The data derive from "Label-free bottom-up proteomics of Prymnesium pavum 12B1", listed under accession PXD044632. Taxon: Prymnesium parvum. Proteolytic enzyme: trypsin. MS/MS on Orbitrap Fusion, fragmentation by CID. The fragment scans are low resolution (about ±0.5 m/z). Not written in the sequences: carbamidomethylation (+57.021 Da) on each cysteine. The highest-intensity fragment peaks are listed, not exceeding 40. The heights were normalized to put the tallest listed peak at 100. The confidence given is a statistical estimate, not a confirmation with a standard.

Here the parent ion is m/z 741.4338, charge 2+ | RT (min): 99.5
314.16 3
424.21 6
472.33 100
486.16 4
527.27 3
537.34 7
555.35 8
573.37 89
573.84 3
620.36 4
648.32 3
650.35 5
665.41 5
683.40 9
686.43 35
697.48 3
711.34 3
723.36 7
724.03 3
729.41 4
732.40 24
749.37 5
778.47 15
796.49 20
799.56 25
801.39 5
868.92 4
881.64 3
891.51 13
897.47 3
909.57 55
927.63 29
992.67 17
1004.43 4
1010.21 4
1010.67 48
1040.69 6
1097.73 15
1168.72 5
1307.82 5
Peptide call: ELAAGLQLLTPVTR
How sure: firm
Modified residues: none
Formula: C66H116N18O20
Bonds covered: 10 of 13
Protein: Rab GDP dissociation inhibitor (AB1Y20_017789, A0AB34JPE9)
Protein positions: 402-415
Species: Prymnesium parvum
Ions assigned:
472.33: y4
573.37: y5
909.57: b9
1010.67: b10
686.43: y6
927.63: y8
799.56: y7
732.40: precursor-H2O 2+
796.49: b8
992.67: b10-H2O
778.47: b8-H2O
1097.73: y10
891.51: b9-H2O
683.40: b7
555.35: b6
537.34: b6-H2O
424.21: b5-H2O
1040.69: y9
1168.72: y11
665.41: b7-H2O
1307.82: b13
620.36: y12 2+
881.64: a9
314.16: b3
527.27: a6